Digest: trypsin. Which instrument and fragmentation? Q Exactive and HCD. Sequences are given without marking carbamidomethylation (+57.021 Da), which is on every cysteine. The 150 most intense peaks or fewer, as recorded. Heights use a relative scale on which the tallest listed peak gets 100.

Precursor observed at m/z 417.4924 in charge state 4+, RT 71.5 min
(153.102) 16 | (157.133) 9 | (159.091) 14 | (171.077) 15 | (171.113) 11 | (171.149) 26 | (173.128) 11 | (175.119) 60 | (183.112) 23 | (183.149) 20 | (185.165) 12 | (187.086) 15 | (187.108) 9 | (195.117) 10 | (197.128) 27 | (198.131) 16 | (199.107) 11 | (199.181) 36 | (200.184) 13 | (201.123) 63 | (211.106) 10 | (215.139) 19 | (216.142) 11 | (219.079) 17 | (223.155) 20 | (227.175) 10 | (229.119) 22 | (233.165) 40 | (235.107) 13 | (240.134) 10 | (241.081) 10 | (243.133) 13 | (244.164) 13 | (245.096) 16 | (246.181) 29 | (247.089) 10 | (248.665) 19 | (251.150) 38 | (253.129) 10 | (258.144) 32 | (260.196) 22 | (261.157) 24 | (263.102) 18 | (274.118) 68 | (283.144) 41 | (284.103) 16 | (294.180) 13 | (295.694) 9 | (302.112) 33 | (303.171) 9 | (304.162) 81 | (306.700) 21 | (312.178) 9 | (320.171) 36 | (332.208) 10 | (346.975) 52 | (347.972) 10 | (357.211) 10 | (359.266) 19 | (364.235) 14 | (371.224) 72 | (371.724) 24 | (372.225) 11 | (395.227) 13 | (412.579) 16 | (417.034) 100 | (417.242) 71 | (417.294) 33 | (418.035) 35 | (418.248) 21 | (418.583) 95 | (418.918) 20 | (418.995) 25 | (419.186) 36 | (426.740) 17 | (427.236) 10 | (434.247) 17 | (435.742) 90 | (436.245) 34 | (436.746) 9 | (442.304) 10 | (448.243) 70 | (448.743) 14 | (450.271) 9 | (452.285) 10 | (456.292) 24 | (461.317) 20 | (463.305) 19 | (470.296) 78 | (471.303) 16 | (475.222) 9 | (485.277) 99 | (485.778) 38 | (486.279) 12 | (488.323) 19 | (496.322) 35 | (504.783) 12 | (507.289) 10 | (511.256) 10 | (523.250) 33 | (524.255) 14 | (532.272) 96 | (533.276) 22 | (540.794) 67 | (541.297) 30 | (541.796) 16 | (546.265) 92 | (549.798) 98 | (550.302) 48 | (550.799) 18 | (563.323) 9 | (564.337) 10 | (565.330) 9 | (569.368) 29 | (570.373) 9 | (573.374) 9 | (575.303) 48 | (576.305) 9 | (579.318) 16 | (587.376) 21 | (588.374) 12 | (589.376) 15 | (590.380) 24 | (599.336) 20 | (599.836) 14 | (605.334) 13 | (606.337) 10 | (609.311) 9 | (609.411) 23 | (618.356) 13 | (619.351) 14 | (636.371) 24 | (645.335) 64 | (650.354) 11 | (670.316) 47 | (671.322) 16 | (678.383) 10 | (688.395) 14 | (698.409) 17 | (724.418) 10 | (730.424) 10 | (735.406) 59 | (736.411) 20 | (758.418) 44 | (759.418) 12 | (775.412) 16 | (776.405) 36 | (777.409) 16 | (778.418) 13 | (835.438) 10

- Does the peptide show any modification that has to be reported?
  No modification to report.

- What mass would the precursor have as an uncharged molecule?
  Result 1665.940 Da; calc: (m/z − 1.00728) × 4.

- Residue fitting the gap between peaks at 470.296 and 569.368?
  Gap of 99.072 observed, consistent with residue mass 99.068 for valine (V).

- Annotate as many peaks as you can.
    175.119 y1
  240.134 b2-H2O
  258.144 b2
  306.700 y5++
  371.224 b3
  372.225 b3 iso1
  426.740 y7-H2O++
  435.742 y7++
  436.245 y7++ iso1
  436.746 y7++ iso2
  442.304 a4
  452.285 b4-H2O
  456.292 y4
  470.296 b4
  471.303 b4 iso1
  485.277 y8++
  485.778 y8++ iso1
  486.279 y8++ iso2
  540.794 y9-H2O++
  541.297 y9-H2O++ iso1
  541.796 y9-H2O++ iso2
  549.798 y9++
  550.302 y9++ iso1
  550.799 y9++ iso2
  569.368 b5
  570.373 b5 iso1
  599.336 y10++
  599.836 y10++ iso1
  698.409 b6

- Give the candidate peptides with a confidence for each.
  KELVVEVEERPIAR
Match probability: 0.99